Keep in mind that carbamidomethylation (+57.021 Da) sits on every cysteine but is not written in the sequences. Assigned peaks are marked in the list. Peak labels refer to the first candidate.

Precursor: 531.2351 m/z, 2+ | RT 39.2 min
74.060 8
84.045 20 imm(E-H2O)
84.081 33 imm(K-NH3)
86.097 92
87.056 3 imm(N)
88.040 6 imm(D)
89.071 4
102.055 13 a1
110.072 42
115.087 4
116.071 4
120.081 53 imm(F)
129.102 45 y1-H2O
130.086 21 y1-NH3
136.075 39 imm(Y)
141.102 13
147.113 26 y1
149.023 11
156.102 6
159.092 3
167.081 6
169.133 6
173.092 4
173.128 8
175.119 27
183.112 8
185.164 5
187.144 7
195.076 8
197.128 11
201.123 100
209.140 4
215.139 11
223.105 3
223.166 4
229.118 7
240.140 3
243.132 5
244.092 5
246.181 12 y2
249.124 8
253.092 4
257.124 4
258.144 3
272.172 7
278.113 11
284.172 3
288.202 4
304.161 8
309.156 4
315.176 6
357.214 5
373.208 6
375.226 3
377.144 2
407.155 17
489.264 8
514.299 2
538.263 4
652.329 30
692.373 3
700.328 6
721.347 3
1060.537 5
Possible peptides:
1) EM[Oxidation]DNFYVK | 85%
Molecular formula: C47H68N10O16S
Backbone bonds with an ion: 2 of 7
Measured neutral mass: 1060.456 Da

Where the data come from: The material is from Schistosoma mansoni. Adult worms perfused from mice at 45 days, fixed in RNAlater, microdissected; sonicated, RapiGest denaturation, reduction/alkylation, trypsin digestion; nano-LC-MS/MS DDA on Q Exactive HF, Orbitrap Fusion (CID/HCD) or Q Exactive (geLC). The sample: material: male posterior third (back end); time: adult, 45 days after mouse infection; sex: male. The peptides result from digestion with trypsin.